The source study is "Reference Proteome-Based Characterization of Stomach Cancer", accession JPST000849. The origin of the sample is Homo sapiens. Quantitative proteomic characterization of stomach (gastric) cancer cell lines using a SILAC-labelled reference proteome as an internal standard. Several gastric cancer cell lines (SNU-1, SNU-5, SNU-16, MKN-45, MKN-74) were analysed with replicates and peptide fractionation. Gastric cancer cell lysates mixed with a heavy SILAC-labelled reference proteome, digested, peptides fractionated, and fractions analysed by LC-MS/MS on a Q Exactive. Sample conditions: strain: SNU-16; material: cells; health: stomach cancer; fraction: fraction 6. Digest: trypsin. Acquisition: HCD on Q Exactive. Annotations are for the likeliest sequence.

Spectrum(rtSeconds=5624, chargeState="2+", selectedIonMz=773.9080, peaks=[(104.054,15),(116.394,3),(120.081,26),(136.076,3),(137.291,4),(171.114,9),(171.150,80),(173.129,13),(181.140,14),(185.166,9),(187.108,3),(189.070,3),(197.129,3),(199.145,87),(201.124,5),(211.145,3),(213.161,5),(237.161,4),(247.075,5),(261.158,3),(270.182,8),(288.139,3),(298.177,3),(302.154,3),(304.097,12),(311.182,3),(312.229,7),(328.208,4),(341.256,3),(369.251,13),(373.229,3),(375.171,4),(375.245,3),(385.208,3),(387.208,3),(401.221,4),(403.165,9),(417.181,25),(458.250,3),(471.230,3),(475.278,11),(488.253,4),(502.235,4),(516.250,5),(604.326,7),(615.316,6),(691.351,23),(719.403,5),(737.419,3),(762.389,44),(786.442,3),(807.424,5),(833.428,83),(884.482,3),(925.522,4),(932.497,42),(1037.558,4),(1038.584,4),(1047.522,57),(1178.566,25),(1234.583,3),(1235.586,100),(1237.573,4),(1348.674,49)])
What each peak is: 104.054 (immonium M); 120.081 (immonium F); 171.114 (IG internal); 171.150 (a(2)); 181.140 (y(1)); 185.166 (VI-CO internal); 189.070 (GM internal); 199.145 (b(2)); 213.161 (VI internal); 247.075 (MD internal); 270.182 (VIG internal); 302.154 (IGM internal); 304.097 (GMD internal); 311.182 (y(2)-NH3); 312.229 (b(3)); 328.208 (y(2)); 341.256 (a(4)); 369.251 (b(4)); 401.221 (VIGM internal); 403.165 (GMDV internal); 417.181 (IGMD internal); 458.250 (y(3)-NH3); 475.278 (y(3)); 604.326 (y(4)); 615.316 (b(6)); 691.351 (y(5)); 762.389 (y(6)); 833.428 (y(7)); 932.497 (y(8)); 1047.522 (y(9)); 1178.566 (y(10)); 1235.586 (y(11)); 1348.674 (y(12))
Peptide matches:
1. VVIGMDVAASEFFR[+6.0201] 0.99
Formula: C64[13C]6H109N17O20S | Calculated mass: 1545.7957 Da | Backbone bonds with an ion: 12 of 13 | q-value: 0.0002 | Organism: Homo sapiens